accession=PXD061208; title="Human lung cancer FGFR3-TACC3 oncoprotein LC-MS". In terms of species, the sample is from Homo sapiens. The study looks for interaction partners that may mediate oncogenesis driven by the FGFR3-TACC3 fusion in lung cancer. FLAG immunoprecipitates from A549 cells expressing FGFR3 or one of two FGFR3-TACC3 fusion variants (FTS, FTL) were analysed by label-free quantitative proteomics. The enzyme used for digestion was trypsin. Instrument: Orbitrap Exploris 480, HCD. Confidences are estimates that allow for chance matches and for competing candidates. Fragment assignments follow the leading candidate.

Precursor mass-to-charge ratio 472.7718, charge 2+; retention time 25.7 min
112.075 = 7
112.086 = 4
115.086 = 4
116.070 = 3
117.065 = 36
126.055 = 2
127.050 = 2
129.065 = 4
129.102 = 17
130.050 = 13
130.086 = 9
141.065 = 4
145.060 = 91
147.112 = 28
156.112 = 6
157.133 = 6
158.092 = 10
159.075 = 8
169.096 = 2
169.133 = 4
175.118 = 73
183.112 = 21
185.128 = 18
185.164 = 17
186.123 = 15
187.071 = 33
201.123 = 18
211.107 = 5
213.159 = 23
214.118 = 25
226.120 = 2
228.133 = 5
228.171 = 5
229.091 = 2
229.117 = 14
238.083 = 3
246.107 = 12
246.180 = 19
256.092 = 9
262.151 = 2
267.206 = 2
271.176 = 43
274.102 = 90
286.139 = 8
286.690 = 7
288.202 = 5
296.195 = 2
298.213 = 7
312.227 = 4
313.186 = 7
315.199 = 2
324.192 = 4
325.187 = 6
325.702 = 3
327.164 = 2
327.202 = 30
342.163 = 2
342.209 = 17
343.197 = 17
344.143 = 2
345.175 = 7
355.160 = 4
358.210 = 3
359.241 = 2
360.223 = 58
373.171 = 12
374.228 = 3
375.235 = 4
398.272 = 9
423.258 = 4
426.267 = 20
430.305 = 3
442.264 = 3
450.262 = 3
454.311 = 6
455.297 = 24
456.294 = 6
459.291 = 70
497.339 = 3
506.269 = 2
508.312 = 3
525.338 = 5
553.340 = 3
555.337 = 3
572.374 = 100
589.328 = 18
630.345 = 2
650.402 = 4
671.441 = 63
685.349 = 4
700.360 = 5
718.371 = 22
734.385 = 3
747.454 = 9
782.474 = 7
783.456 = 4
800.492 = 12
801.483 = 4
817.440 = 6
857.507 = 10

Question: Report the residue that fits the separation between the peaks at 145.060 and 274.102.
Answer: Difference 129.042, in line with glutamate (E) (residue mass 129.043).

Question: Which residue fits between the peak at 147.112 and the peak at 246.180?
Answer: The spacing of 99.068 matches valine (V), whose residue mass is 99.068.

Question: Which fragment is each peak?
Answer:
* 147.112 = y1 +K
* 246.180 = y2 +V
* 360.223 = y3 +N
* 459.291 = y4 +V
* 572.374 = y5 +L
* 286.690 = y5++
* 671.441 = y6 +V
* 857.507 = y8 +GE
* 145.060 = b2 +SG
* 274.102 = b3 +E
* 373.171 = b4 +V
* 129.102 = y1-H2O
* 130.086 = y1-NH3
* 228.171 = y2-H2O
* 342.209 = y3-H2O
* 343.197 = y3-NH3
* 442.264 = y4-NH3
* 782.474 = y7-H2O
* 783.456 = y7-NH3
* 127.050 = b2-H2O
* 256.092 = b3-H2O
* 355.160 = b4-H2O
* 117.065 = a2
* 246.107 = a3
* 345.175 = a4
* 159.075 = GE-CO internal
* 185.164 = VL-CO internal
* 186.123 = VN-CO internal
* 187.071 = GE internal
* 201.123 = EV-CO internal
* 211.107 = EV-H2O internal
* 213.159 = VL internal
* 214.118 = VN internal
* 229.117 = EV internal
* 286.139 = GEV internal
* 312.227 = VLV internal
* 313.186 = VNV internal
* 327.202 = LVN internal
* 426.267 = VLVN internal

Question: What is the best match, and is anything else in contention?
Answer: {"SGEVLVNVK": 0.99}